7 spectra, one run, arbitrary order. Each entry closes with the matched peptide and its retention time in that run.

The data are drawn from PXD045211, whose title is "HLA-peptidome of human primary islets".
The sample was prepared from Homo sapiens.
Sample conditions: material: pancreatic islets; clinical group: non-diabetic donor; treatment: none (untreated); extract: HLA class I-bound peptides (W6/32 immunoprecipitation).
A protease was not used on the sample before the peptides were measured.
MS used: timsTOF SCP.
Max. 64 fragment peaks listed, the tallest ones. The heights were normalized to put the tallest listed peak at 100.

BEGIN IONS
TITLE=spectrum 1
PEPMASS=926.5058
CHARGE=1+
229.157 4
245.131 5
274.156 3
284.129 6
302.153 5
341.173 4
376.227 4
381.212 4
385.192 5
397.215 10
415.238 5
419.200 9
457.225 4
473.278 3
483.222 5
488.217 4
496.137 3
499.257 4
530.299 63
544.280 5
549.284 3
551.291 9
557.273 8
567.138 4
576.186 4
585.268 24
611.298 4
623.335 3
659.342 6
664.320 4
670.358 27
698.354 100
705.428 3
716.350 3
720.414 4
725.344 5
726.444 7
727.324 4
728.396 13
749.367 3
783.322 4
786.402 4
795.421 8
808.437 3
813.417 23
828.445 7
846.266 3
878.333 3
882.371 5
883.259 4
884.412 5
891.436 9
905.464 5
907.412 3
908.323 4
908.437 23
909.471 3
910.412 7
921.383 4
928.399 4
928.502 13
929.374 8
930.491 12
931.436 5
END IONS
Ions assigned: 698.354 b7, 530.299 y5, 670.358 a7, 585.268 PGEPGF internal, 813.417 y8, 397.215 b4, 551.291 b6, 795.421 b8, 659.342 y6, 284.129 PGE internal, 415.238 y4-H2O, 245.131 FP internal, 302.153 PGF internal, 376.227 y3, 229.157 y2, 909.471 prec-NH3, 716.350 y7
Putative peptide: IPGEPGFPL 99%
Eluted at 59.0 min

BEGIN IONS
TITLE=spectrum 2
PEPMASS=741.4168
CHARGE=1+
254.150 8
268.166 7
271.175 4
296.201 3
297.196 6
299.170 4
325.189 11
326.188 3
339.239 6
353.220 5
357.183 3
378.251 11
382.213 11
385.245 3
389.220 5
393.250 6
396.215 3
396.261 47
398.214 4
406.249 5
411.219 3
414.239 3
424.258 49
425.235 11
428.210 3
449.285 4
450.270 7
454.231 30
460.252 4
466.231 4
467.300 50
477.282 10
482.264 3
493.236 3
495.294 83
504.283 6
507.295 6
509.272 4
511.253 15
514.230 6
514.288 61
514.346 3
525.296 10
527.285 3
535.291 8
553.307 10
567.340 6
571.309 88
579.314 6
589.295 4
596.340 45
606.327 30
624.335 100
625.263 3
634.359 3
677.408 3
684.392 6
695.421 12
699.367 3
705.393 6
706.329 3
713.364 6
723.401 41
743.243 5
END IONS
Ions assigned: 624.335 b7, 571.309 y6, 495.294 b6, 514.288 y5, 467.300 a6, 424.258 b5, 396.261 a5, 596.340 a7, 723.401 prec-H2O, 606.327 b7-H2O, 325.189 b4, 477.282 b6-H2O, 254.150 GPV internal, 268.166 LGP internal, 684.392 y7, 297.196 a4, 406.249 b5-H2O, 326.188 b4 isotope
Putative peptide: GLGPVAEV 99%
Eluted at 42.7 min

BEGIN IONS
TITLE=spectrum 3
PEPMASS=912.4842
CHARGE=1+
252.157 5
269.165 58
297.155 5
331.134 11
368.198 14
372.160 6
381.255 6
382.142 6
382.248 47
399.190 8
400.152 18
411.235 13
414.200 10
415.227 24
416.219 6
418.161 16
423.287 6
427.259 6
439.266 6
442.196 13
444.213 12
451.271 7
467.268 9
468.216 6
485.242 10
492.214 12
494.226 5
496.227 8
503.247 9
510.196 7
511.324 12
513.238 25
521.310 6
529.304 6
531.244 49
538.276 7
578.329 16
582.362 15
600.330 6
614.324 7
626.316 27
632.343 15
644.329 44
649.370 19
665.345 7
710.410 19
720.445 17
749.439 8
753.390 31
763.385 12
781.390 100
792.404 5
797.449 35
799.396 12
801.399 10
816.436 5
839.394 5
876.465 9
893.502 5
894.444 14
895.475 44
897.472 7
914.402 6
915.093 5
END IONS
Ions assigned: 781.390 b8, 269.165 y2, 531.244 b6, 382.248 y3, 644.329 b7, 895.475 prec-NH3, 797.449 y8, 753.390 a8, 626.316 b7-H2O, 513.238 b6-H2O, 710.410 y7, 400.152 b5-H2O, 418.161 b5, 582.362 y5, 763.385 b8-H2O, 331.134 b4, 503.247 a6, 451.271 SLLH internal
Putative peptide: DSGASLLHL 99%
Eluted at 52.7 min

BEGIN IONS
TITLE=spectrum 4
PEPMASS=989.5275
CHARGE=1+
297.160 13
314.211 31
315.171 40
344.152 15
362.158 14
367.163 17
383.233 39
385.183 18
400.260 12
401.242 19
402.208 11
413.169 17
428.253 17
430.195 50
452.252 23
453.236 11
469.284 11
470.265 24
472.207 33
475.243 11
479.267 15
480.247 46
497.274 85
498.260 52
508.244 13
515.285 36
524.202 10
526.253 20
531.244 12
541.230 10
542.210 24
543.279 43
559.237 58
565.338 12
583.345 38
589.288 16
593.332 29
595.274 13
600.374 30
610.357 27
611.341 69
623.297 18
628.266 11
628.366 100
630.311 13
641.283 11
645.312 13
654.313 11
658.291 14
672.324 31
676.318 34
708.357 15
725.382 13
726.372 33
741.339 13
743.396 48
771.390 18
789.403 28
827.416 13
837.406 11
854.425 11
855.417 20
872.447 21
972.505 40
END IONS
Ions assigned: 628.366 b6, 497.274 b5-H2O, 611.341 b6-NH3, 498.260 b5-NH3, 430.195 SNLD internal, 743.396 b7, 315.171 LSN internal, 383.233 b4-H2O, 515.285 b5, 676.318 y6, 726.372 b7-NH3, 472.207 NLDE internal, 314.211 b3, 600.374 a6, 789.403 y7, 610.357 b6-H2O, 872.447 b8, 855.417 b8-NH3, 401.242 b4, 771.390 y7-H2O, 428.253 LLSN internal, 589.288 y5, 344.152 y3-H2O, 362.158 y3, 725.382 b7-H2O, 297.160 LSN-H2O internal, 854.425 b8-H2O, 475.243 y4
Putative peptide: SLLSNLDEV 90%; else SIISNLDEV 5%
I/L variants: identical fragment masses.
Eluted at 59.0 min

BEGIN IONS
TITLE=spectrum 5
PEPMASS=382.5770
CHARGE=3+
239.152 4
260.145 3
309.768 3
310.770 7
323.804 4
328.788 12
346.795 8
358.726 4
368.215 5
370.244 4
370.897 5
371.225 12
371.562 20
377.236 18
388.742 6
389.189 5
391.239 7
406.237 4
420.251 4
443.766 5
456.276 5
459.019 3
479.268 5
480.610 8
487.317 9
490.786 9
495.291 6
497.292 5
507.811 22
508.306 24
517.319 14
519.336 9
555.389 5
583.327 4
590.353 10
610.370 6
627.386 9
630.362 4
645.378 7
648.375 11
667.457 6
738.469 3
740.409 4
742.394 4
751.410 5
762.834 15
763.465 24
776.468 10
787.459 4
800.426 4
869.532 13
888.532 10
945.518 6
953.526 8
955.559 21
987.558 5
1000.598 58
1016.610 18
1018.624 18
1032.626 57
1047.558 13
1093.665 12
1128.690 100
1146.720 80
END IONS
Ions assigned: 1000.598 y8-NH3, 508.306 b8 2+ isotope, 507.811 b8 2+, 648.375 y5, 776.468 y6, 627.386 b5, 519.336 y4, 391.239 y3, 610.370 b5-NH3, 388.742 y6 2+, 443.766 b7 2+, 630.362 y5-H2O, 239.152 b2-H2O, 370.244 b3, 738.469 b6-NH3
Putative peptide: KQLKEKMKI 99%
Eluted at 4.9 min

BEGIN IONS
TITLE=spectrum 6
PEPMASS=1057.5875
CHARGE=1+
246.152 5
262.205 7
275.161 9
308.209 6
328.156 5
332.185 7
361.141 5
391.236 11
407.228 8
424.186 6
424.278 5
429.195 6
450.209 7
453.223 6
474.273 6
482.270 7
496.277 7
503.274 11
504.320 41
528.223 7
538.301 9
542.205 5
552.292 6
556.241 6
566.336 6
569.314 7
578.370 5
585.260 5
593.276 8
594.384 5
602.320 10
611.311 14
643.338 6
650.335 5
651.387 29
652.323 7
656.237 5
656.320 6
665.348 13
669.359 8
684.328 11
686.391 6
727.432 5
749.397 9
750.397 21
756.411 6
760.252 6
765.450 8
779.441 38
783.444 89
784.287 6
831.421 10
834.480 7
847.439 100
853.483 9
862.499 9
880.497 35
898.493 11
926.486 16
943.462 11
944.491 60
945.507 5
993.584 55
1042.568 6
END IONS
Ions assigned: 847.439 y7, 783.444 y7-CH4SO, 944.491 y8, 993.584 prec-CH4SO, 504.320 b5, 779.441 b7, 880.497 y8-CH4SO, 651.387 b6, 750.397 y6, 926.486 b8, 391.236 PPPV internal, 898.493 a8, 538.301 PPPVF internal, 569.314 PPVFQ internal, 686.391 y6-CH4SO, 945.507 y8 isotope
Putative peptide: LPPPVFQM(ox)L 99%
Eluted at 60.0 min

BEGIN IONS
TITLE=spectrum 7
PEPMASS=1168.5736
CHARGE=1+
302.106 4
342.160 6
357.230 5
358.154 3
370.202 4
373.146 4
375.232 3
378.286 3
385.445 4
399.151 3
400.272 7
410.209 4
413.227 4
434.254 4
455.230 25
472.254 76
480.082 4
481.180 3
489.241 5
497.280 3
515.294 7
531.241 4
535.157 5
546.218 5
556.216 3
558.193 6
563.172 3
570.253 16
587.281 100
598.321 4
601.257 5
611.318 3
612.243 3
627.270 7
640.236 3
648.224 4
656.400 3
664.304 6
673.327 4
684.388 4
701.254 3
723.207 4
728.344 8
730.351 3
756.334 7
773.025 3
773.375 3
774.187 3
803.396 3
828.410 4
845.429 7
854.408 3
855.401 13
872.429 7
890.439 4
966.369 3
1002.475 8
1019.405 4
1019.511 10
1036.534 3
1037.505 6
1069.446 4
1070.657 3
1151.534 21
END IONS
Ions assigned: 587.281 b5, 472.254 b4, 455.230 b4-NH3, 1151.534 prec-NH3, 570.253 b5-NH3, 855.401 b7-NH3, 1019.511 b8, 1002.475 b8-NH3, 756.334 b6-NH3, 872.429 b7, 357.230 b3, 854.408 b7-H2O, 773.375 b6
Putative peptide: RSIDDWVFM 90%
Eluted at 60.9 min